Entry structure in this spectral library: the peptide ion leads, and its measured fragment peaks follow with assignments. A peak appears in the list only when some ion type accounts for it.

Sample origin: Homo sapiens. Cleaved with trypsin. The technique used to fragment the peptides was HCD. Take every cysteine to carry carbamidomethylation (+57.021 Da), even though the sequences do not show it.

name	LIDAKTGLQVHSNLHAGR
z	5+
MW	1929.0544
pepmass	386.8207
mz, Abundance, annotation
990.530, 11, y9+
891.456, 37, y8+
754.398, 83, y7+
695.375, 47, y13++
686.867, 20, y13-NH3++
686.367, 14, y13-H2O++
667.367, 28, y6+
645.349, 28, y12++ iso1
644.851, 28, y12++
636.340, 13, y12-NH3++
568.641, 27, y16+++
559.798, 15, y10++
553.323, 19, y5+
551.287, 40, y10-NH3++
550.791, 17, y10-H2O++
506.951, 15, y14+++ iso1
506.614, 11, y14+++
495.768, 34, y9++
464.253, 37, y13+++ iso1
463.918, 24, y13+++
446.233, 87, y8++
440.238, 49, y4+
437.227, 28, y8-H2O++
430.570, 13, y12+++ iso1
430.236, 11, y12+++
400.218, 11, internal TGLQ
377.703, 27, y7++
303.179, 92, y3+
297.825, 16, y8+++
237.136, 14, internal VH
232.141, 23, y2+
229.119, 19, internal ID
227.176, 14, b2+
220.623, 27, y4++
201.124, 15, internal ID-CO
200.140, 28, internal AK
199.181, 89, a2+
175.120, 61, y1+
159.077, 30, internal TG
110.072, 100, imm. H
How sure: secure